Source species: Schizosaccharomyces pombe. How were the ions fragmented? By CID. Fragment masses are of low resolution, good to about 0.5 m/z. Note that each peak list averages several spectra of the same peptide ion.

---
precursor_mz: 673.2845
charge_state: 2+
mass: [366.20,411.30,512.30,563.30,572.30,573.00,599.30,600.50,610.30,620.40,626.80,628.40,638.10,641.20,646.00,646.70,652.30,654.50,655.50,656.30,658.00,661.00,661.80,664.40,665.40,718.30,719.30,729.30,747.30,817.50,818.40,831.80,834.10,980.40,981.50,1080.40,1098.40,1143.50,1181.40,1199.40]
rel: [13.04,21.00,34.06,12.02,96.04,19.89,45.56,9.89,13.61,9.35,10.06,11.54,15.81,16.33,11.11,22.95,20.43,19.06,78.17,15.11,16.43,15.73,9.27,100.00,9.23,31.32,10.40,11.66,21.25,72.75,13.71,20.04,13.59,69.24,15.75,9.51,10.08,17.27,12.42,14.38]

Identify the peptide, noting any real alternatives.
SDYYM[+15.9949]ASTYTK
Posterior probability: 0.99
Other candidates: nothing close

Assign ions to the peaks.
* 664.40 = p-H2O(2+)
* 572.30 = y9(2+)
* 817.50 = y7
* 980.40 = y8
* 599.30 = y5
* 512.30 = y4
* 747.30 = b6
* 411.30 = y3
* 652.30 = y6-H2O
* 1143.50 = y9
* 981.50 = y8 isotope
* 1199.40 = b10
* 818.40 = y7 isotope
* 366.20 = b3
* 1181.40 = b10-H2O
* 729.30 = b6-H2O
* 1098.40 = b9
* 1080.40 = b9-H2O

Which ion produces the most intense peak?
Assignment for m/z 664.40: p-H2O(2+), i.e. the whole peptide after loss of water.

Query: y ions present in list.
y3, y4, y5, y7, y8 and y9.

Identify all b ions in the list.
b3, b6, b9 and b10.

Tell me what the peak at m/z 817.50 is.
It is y7 at m/z 817.50: the last 7 residues (MASTYTK), charge 1+.